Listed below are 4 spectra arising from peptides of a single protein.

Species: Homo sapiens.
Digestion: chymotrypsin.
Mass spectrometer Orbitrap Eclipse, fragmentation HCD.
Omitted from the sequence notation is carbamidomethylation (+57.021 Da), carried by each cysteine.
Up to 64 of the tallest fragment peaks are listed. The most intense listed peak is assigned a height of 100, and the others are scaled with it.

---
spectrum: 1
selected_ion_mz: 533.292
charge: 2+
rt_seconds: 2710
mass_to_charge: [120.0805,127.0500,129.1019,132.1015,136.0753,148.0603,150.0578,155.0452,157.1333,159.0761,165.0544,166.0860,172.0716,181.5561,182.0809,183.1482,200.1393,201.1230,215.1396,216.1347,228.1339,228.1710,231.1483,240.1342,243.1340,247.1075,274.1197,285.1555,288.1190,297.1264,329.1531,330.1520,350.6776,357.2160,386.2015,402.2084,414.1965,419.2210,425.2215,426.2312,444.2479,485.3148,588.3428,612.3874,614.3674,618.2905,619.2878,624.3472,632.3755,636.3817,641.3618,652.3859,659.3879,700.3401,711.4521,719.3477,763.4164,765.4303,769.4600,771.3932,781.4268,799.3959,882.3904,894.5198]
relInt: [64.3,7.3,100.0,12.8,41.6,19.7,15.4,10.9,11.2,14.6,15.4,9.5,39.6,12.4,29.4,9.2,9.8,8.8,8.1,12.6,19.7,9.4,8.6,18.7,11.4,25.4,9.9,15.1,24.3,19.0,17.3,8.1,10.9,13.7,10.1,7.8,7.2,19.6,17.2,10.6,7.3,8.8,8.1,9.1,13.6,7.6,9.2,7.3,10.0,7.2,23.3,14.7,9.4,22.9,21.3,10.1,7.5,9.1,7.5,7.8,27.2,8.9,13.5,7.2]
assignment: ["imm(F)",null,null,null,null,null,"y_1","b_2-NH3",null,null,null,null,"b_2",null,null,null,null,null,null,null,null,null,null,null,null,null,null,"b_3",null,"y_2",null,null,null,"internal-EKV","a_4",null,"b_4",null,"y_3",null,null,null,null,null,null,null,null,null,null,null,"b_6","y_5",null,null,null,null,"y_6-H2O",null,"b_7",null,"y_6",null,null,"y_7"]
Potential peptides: {"GNIEKVKFM": "secure"}

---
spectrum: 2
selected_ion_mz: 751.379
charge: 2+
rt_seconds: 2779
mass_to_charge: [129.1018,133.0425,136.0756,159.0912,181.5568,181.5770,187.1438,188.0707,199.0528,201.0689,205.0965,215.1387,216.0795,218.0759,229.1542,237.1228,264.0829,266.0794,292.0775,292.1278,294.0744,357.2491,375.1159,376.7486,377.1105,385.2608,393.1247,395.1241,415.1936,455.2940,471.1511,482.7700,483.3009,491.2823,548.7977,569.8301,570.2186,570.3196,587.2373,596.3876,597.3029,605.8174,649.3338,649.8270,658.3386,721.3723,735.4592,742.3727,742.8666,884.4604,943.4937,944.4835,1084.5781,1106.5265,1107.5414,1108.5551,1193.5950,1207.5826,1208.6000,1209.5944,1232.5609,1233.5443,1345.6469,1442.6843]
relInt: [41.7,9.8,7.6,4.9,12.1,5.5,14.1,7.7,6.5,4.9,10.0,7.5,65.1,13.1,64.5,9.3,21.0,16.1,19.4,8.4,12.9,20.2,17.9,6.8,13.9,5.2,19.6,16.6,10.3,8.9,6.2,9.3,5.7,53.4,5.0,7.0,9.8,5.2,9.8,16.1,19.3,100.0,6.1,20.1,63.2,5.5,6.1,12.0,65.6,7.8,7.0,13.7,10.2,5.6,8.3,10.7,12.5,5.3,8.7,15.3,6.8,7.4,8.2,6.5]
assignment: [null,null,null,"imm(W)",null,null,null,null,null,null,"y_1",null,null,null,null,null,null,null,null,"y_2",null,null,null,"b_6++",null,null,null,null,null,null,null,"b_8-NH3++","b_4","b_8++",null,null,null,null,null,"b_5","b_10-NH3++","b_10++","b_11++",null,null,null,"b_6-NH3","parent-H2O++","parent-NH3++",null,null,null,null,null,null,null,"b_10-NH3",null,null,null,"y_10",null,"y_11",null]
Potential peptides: {"RLNVIRNDNDSW": "secure"}

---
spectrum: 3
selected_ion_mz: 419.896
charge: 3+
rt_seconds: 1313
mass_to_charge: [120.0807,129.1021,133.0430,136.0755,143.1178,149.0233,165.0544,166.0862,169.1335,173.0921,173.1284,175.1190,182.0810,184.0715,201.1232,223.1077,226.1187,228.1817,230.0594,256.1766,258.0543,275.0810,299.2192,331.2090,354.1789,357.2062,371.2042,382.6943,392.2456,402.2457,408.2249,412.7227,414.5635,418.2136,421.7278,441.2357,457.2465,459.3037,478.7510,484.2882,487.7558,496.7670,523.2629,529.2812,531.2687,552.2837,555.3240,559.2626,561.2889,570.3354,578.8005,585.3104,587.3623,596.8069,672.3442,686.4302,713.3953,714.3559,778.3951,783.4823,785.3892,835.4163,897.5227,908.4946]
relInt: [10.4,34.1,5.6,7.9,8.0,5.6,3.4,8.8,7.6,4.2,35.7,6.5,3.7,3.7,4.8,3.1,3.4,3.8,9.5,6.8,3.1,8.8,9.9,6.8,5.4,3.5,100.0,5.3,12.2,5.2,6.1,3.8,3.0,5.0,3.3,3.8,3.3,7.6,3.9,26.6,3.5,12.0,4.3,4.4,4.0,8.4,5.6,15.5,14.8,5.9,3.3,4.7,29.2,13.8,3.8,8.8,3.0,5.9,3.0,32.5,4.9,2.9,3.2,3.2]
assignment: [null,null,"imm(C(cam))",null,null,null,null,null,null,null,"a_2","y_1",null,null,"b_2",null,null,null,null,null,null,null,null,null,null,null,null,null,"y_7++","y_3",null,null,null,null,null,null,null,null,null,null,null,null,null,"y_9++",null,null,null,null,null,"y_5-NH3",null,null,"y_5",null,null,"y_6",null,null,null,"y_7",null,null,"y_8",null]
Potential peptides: {"TVCNPVGKVQR": "secure"}

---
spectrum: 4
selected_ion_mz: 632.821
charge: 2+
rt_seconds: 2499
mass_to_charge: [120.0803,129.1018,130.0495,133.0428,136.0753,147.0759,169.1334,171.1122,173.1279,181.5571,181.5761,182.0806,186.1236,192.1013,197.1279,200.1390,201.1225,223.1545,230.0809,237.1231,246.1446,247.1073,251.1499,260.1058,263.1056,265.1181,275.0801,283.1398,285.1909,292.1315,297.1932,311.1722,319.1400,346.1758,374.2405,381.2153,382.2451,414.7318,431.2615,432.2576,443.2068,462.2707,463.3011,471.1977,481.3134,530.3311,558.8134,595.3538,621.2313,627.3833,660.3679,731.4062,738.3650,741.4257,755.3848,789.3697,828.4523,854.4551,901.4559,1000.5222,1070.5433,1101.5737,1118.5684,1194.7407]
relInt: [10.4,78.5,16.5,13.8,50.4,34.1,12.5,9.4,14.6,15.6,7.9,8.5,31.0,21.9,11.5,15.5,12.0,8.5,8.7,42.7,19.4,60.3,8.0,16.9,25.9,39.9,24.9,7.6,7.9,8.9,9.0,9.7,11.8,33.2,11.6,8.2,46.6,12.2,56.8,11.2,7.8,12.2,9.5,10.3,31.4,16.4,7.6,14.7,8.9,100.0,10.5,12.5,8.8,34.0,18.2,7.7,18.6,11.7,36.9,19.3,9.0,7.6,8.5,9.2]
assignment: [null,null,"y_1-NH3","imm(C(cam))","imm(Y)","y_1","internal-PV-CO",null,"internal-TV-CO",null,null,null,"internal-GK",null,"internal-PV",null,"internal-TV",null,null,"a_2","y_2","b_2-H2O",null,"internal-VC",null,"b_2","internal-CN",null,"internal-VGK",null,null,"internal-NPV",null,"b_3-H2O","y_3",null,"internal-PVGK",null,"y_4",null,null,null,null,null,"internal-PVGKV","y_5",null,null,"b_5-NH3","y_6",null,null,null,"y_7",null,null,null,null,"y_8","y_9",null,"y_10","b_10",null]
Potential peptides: {"YTVCNPVGKVQ": "secure"}

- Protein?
  Heterogeneous nuclear ribonucleoprotein L-like (HNRNPLL, Q8WVV9).

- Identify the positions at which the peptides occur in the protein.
  YTVCNPVGKVQ (186-196), TVCNPVGKVQR (187-197), RLNVIRNDNDSW (246-257), GNIEKVKFM (360-368).

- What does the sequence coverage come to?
  33 of the 542 residues, or 6%.